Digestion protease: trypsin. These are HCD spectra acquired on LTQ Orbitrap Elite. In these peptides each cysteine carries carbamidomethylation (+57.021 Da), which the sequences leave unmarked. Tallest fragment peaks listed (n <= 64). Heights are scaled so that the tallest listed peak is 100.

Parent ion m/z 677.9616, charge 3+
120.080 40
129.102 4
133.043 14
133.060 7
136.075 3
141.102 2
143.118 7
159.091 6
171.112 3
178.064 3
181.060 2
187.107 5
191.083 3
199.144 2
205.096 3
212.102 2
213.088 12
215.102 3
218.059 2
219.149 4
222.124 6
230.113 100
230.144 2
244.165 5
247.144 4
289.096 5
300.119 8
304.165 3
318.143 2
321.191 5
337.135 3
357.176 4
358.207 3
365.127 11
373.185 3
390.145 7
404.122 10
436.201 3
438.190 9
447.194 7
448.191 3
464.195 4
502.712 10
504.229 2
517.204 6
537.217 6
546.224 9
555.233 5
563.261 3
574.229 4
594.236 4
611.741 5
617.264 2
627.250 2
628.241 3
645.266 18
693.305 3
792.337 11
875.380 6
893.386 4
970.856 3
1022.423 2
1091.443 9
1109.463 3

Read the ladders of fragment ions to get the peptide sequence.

Precursor m/z 677.9616, charge 3+, neutral mass 2030.863 Da.

y ladder from the C-terminus, baseline water + proton = 19.018:
y1 133.060: +114.042 = N
y2 230.113: +97.053 = P
y3 390.145: +160.032 = C(+57.02)
y5 594.236: +204.091 = a gap that may be F + G (this step gives no order)
y6 693.305: +99.069 = V
From the last y ion to the whole peptide (MH+): 1338.57 = residues left unassigned

Start at 1.007 (a proton) and follow the b series from the N-terminus:
b2 289.096: +288.089 = a gap that may be C(+57.02) + Q (this step gives no order)
b3 404.122: +115.026 = D
b4 517.204: +113.082 = L/I
b5 574.229: +57.025 = G
b6 645.266: +71.037 = A
b7 792.337: +147.071 = F
b8 893.386: +101.049 = T
b9 1022.423: +129.037 = E
b10 1109.463: +87.040 = S

b 1109.463 plus y 693.305 differs from the neutral mass plus two protons by 230.11 = a gap that may be E + T, or M + V (this step gives no order)

Combined: [288.089]DLGAFTES[230.11]V[204.091]CPN. These steps give only the mass of each gap. Read L as L or I.

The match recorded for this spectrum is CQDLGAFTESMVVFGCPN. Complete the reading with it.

- C[Carbamidomethyl]Q: calculated 288.089, observed 288.089
- MV: calculated 230.109, observed 230.11
- FG: calculated 204.090, observed 204.091
Calculated mass 2030.854 Da; observed 2030.863 Da.

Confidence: firm
Annotated peaks: 133.060 [y1 +N]; 230.113 [y2 +P]; 390.145 [y3 +C]; 594.236 [y5 +FG]; 693.305 [y6 +V]; 289.096 [b2 +CQ]; 404.122 [b3 +D]; 517.204 [b4 +L]; 574.229 [b5 +G]; 645.266 [b6 +A]; 792.337 [b7 +F]; 893.386 [b8 +T]; 1022.423 [b9 +E]; 1109.463 [b10 +S]; 212.102 [y2-H2O]; 213.088 [y2-NH3]; 627.250 [b6-H2O]; 628.241 [b6-NH3]; 875.380 [b8-H2O]; 1091.443 [b10-H2O]; 133.043 [a1]; 143.118 [internal LG-CO]; 171.112 [internal LG]; 199.144 [internal VV]; 205.096 [internal FG]; 218.059 [internal GC]; 219.149 [internal VF-CO]; 247.144 [internal VF]; 304.165 [internal VFG]; 357.176 [internal QDL]; 365.127 [internal FGC]; 447.194 [internal ESMV]; 464.195 [internal VFGC]; 120.080 [immonium F]